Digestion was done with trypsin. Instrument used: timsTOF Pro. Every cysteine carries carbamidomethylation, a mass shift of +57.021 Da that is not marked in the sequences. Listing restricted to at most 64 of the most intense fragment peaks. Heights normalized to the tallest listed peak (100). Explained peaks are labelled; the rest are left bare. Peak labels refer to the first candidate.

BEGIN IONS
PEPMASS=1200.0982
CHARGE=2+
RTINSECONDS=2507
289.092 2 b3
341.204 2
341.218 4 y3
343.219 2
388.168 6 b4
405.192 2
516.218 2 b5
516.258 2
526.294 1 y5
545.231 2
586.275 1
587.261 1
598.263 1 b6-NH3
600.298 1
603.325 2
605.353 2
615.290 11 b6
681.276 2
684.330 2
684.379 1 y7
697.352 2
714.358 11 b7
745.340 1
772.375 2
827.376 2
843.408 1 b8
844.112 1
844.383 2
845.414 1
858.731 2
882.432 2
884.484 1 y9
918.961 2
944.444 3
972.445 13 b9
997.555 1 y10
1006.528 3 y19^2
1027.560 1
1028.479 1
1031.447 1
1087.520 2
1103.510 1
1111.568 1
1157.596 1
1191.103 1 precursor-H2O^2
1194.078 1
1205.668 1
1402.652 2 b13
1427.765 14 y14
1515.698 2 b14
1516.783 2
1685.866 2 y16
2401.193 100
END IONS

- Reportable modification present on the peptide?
  Nope.

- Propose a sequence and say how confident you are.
  ACGVQVVEEPEGFIVTGTGQPPK
Match probability: 0.99

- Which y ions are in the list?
  y3, y5, y7, y9, y10, y14, y16 and y19.

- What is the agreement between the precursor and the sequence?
  By calculation the m/z is 1200.0992, which means an error of -0.8 ppm.

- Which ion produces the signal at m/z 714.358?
  mz=714.358; ion=b7; description=the first 7 residues (ACGVQVV), charge 1+

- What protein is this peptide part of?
  3-phosphoshikimate 1-carboxyvinyltransferase (aroA, B8H6A8), residues 364 to 386.